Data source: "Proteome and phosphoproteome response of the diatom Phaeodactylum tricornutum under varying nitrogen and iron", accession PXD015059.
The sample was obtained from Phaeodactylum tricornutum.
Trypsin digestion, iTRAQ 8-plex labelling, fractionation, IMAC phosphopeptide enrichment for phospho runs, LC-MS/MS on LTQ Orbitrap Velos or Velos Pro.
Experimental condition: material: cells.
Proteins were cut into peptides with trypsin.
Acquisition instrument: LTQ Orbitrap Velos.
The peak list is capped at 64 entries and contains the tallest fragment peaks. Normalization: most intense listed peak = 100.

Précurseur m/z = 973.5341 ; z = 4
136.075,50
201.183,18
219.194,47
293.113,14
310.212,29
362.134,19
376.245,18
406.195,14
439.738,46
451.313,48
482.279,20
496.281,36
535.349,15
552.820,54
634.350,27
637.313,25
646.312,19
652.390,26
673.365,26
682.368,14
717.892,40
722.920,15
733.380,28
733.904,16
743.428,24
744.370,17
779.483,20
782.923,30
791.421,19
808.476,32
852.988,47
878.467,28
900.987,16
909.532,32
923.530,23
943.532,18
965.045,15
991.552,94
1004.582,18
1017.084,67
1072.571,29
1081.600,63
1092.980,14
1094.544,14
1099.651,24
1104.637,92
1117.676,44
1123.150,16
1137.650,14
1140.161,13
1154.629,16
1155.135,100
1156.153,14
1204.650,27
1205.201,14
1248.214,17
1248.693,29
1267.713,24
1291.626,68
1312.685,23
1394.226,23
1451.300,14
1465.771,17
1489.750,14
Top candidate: [iTRAQ8plex]-ALGM[Oxidation]QGILYESVFESQIM[Oxidation]LLFDGEK[iTRAQ8plex]K[iTRAQ8plex]
Chance of being right: 0.99
PTMs: an iTRAQ 8-plex tag on the N-terminus, oxidation on M4, oxidation on M18, an iTRAQ 8-plex tag on K25 and an iTRAQ 8-plex tag on K26
Elemental formula: C155[13C]21H284N39[15N]3O51S2
Monoisotopic mass: 3890.0978 Da
Error: +2.4 ppm
Intensity explained: 44%
Backbone bonds with an ion: 14 of 25
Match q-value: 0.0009
Source protein: subtilisin (PTTT1_LOCUS53705, A0A8J9TFG4)
Order taken from the database: L2-G6, E10-S11, S15-Q16, L19-D22, G23-K25
Peaks accounted for:
* 1155.135 = y14^2
* 991.552 = b7
* 1104.637 = b8
* 1017.084 = y12^2
* 1081.600 = y13^2
* 136.075 = Y immonium
* 451.313 = y1
* 852.988 = y9^2
* 909.532 = y10^2
* 878.467 = b6
* 1204.650 = y15^2
* 1267.713 = b9
* 1394.226 = y18^2
* 1312.685 = y17^2
* 779.483 = y8^2
* 376.245 = b1
* 1465.771 = b11-18
* 535.349 = y4^2
* 965.045 = y11-17^2
* 293.113 = int. YE
* 406.195 = int. LYE